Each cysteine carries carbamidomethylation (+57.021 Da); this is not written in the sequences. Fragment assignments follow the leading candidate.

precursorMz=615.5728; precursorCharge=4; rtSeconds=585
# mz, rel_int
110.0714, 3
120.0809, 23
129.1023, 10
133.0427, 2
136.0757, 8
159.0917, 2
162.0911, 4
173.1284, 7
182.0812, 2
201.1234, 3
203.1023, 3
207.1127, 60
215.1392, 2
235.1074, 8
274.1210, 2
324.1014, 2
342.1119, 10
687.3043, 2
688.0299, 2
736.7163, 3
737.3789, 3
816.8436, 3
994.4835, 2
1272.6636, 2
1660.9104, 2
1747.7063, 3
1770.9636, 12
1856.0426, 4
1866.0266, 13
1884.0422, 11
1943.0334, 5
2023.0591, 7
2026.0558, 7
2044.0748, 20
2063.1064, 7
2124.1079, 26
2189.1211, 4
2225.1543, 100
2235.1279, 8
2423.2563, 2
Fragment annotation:
120.08,imm F
133.04,imm C(cam)
136.08,imm Y
182.08,y1
203.10,int. TT
207.11,a2
235.11,b2
274.12,int. LC
324.10,y2-H2O
342.11,y2
2023.06,y16
2124.11,y17
2225.15,y18
Putative IDs:
  SFTTTAEREIVRDIKEKLCY | 0.90
Elemental formula: C107H175N29O35S
Theoretical neutral mass: 2458.2526 Da
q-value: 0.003
Order not shown by the fragments: S1-F2, T5-L18

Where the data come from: The analysed material came from Mus musculus. The study asks whether raised plasma GLP-1 and PYY after bariatric surgery come from changes in gut hormone production. Peptides were profiled in stomach, intestinal regions and pancreas of mice after vertical sleeve gastrectomy or sham surgery. Experimental condition: extract: 80% acetonitrile supernatant, HLB solid phase extraction, reduced and alkylated peptides. Which protease was used? None; the peptides were measured undigested. The instrument used was Q Exactive.